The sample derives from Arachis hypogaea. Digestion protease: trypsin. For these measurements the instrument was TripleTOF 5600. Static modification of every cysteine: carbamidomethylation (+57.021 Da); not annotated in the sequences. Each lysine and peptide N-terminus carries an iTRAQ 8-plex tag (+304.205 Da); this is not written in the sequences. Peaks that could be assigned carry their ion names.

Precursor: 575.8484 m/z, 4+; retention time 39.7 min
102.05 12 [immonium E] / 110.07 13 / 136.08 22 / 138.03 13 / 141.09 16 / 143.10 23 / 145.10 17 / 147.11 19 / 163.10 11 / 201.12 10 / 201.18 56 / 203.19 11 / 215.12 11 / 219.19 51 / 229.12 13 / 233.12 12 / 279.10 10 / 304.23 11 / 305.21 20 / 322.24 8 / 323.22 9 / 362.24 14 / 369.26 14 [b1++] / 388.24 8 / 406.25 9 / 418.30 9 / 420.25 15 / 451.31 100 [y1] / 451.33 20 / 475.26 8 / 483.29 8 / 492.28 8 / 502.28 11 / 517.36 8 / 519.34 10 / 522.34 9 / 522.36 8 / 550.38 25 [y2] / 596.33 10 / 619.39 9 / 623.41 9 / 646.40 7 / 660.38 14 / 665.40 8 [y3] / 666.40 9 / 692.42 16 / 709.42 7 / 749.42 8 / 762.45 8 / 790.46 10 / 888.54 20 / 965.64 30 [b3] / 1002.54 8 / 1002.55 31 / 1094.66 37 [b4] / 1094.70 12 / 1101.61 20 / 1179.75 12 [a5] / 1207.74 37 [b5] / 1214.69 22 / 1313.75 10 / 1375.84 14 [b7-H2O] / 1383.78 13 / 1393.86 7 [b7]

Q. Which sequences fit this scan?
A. {"KIDELVSELDVK": "firm, 99%"}

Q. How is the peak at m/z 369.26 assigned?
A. The peak at m/z 369.26 is b1++: the first residue (K), charge 2+.

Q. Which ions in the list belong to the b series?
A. b1, b3, b4, b5 and b7.

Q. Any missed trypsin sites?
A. Total missed: 1 (after K1).